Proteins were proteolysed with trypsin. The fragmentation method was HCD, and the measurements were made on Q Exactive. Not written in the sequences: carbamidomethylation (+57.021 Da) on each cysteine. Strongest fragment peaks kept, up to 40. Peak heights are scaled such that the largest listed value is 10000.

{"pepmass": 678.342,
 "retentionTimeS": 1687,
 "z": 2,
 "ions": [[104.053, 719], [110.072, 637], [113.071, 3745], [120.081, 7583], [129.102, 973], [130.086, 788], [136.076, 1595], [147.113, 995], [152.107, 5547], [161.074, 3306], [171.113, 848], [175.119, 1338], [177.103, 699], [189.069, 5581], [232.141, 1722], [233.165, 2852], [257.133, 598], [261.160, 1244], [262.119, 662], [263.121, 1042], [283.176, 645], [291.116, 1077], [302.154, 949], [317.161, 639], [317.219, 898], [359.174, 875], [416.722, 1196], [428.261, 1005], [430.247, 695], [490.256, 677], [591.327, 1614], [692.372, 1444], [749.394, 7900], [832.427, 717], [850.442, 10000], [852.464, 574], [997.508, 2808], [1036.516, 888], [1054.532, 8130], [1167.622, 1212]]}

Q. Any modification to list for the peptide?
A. Yes. To report: crotonylation on K10.

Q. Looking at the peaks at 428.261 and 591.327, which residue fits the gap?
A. The gap is 163.066, which matches tyrosine (Y), residue mass 163.063.

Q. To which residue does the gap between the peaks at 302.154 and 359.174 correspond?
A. The peaks are 57.020 apart, matching glycine (G) with residue mass 57.021.

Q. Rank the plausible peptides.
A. GMLGFTGTYK[+68.0262]GR 0.99

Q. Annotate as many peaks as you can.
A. y7 at 850.442; y9 at 1054.532; y6 at 749.394; Imm-F at 120.081; b2 at 189.069; a2 at 161.074; y8 at 997.508; y2 at 232.141; y4 at 591.327; Imm-Y at 136.076; y5 at 692.372; y1 at 175.119; y10 at 1167.622; y7-H2O 2+ at 416.722; y3 at 428.261; b3 at 302.154; y9-H2O at 1036.516; b4 at 359.174; int LG at 171.113; Imm-M at 104.053; y7-H2O at 832.427; y8-H2O 2+ at 490.256